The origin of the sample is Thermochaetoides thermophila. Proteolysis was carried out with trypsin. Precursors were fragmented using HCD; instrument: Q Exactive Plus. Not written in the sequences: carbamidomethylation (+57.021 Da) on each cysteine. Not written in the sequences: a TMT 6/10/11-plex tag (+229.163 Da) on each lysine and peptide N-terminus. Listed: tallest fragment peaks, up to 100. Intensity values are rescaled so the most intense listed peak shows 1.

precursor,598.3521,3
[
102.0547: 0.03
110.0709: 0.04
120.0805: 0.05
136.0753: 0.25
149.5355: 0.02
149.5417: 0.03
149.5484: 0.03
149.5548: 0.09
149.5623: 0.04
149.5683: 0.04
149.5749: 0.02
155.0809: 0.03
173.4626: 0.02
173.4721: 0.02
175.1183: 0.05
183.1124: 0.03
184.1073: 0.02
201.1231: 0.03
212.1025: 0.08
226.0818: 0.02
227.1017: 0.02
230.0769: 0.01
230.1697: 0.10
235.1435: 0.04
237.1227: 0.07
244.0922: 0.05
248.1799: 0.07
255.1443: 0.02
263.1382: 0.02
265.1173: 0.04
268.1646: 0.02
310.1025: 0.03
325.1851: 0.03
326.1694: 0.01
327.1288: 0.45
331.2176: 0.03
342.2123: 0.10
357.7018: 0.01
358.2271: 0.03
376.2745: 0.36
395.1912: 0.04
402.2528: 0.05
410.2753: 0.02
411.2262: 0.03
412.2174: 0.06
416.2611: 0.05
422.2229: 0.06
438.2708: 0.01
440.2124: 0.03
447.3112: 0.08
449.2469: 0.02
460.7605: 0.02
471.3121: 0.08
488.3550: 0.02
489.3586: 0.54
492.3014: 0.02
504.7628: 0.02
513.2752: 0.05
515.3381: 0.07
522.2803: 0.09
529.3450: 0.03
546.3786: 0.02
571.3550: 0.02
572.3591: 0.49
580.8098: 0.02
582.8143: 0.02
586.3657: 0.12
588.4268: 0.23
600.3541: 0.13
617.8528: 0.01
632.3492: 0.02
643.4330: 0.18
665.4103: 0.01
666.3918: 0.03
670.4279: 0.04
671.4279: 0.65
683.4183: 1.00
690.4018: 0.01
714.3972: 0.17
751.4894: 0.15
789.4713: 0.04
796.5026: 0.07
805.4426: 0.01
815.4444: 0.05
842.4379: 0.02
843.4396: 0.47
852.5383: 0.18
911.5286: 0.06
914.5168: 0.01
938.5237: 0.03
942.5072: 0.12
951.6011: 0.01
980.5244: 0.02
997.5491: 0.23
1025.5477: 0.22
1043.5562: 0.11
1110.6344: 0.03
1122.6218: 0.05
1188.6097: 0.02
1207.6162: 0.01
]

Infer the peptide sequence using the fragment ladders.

The precursor at m/z 598.3521, charge 3+, has a neutral mass of 1792.034 Da.

y ions in order from the C-terminus, measured from water plus a proton (19.018):
y1 175.1183: +156.1005 = R
y(n) 416.2611: +241.1428 = a gap (could be L/I + Q, in either order)
y(n) 529.3450: +113.0839 = L/I
y(n) 586.3657: +57.0207 = G
y(n) 683.4183: +97.0526 = P
y(n) 796.5026: +113.0843 = L/I
y(n) 911.5286: +115.0260 = D
y(n) 1122.6218: +211.0932 = a gap (could be N + P, in either order)
Remaining mass between the last y ion and MH+: 670.42 = an unassigned stretch

Beginning at a proton (1.007), read the b ions from the N-terminus:
b1 331.2176: +330.2103 = T with the terminal +229.16
b2 402.2528: +71.0352 = A
b3 515.3381: +113.0853 = L/I
b4 572.3591: +57.0210 = G
b5 671.4279: +99.0688 = V
b(n) 997.5491: +326.1212 = a mass that would fit Y + Y
b(n) 1110.6344: +113.0853 = L/I

Combined: TALGV[gap 211.0932]DLPGL[gap 241.1428]R. These steps give only the mass of each gap. L stands for leucine or isoleucine, which have the same mass.

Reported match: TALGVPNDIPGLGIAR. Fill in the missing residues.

211.0932 = PN (calculated 211.096)
241.1428 = GIA (calculated 241.143)
The peptide's calculated mass is 1792.041 Da.

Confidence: 0.99
Peak labels: 175.1183 is y1; 230.1697 is cleaved tag; 268.1646 is internal IPG; 325.1851 is internal PGLG; 326.1694 is internal DIP; 327.1288 is internal PND; 331.2176 is b1; 342.2123 is y7(2+); 402.2528 is b2; 416.2611 is y4; 438.2708 is internal PGLGI; 440.2124 is internal PNDI; 515.3381 is b3; 529.3450 is y5; 572.3591 is b4; 586.3657 is y6; 643.4330 is a5; 666.3918 is y7-NH3; 671.4279 is b5; 683.4183 is y7; 796.5026 is y8; 911.5286 is y9; 980.5244 is b8-NH3; 997.5491 is b8; 1110.6344 is b9; 1122.6218 is y11
Probably co-isolated: QLENEVTYVLK, 3+, precursor 598.69. Ions: 376.2745 is y1; 471.3121 is b2; 489.3586 is y2; 588.4268 is y3; 600.3541 is b3; 714.3972 is b4; 751.4894 is y4; 843.4396 is b5; 852.5383 is y5; 942.5072 is b6; 951.6011 is y6; 1043.5562 is b7